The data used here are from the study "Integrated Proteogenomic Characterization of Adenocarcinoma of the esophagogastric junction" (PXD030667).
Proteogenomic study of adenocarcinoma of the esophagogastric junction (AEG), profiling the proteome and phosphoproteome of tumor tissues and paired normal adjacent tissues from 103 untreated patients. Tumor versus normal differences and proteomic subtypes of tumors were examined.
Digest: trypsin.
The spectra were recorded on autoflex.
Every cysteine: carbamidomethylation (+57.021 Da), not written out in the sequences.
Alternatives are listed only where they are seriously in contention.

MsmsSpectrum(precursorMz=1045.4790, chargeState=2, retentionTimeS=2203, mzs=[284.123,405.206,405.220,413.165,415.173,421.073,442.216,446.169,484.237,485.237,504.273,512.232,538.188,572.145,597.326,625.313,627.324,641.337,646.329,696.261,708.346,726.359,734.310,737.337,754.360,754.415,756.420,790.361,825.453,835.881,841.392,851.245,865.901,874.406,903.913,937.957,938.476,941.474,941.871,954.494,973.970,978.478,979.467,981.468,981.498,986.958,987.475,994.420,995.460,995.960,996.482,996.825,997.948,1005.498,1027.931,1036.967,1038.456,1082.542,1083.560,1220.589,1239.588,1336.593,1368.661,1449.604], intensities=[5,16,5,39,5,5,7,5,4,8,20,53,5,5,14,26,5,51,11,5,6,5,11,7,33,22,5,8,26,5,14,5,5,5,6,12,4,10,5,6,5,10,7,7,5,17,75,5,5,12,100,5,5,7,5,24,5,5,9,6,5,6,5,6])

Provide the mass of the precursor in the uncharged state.
That works out to 2088.943 Da: (m/z − 1.00728) × 2.

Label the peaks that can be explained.
y3 at 405.21, y4 at 504.27, y5 at 641.34, y6 at 754.42, y7 at 825.45, y8 at 954.49, y9 at 1082.54, y11 at 1336.59, y15++ at 903.91, b3 at 284.12, b4 at 413.17, b5 at 512.23, b6 at 625.31, b7 at 754.36, b8 at 841.39, b13 at 1449.60, b10-H3PO4 at 1038.46, a5 at 484.24, a7 at 726.36, precursor-H3PO4++ at 996.48, precursor-NH3++ at 1036.97

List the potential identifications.
PGEEVLESS[+79.9663]QEALHVTER 0.95

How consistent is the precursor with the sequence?
Computed m/z 1045.4755, giving +3.3 ppm error.

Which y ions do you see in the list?
y3, y4, y5, y6, y7, y8, y9, y11 and y15.